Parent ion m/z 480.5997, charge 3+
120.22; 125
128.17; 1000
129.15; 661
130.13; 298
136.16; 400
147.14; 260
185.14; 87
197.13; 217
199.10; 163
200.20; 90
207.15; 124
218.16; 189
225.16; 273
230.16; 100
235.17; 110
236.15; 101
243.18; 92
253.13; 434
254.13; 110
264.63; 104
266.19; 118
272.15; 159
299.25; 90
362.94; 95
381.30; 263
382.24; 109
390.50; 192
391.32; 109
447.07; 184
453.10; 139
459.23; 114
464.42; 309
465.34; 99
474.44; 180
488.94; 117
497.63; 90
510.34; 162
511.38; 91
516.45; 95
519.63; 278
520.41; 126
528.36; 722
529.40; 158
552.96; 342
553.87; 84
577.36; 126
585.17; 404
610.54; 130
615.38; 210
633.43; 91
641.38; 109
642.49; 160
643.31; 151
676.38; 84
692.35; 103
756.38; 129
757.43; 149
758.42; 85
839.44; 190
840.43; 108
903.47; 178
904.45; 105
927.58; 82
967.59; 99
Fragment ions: 272.15 [y2] | 528.36 [y4] | 185.14 [b2] | 641.38 [b6] | 585.17 [b11^2] | 633.43 [b12^2] | 510.34 [y4-H2O or b5-H2O] | 529.40 [y4+i]
Best match: (+42.01)-AADEVLAEAKKPR
Confidence: 40%
Not ruled out: something unlisted [60%]
Observed mass: 1438.777 Da

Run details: Species in the dataset: Homo sapiens and Mus musculus. Sample conditions: extract: in-gel tryptic digest. Enzymatic digestion was performed using trypsin. Data were collected with HCD fragmentation on Orbitrap Fusion Lumos. Fragments were measured at unit resolution, so match them within 0.5 m/z.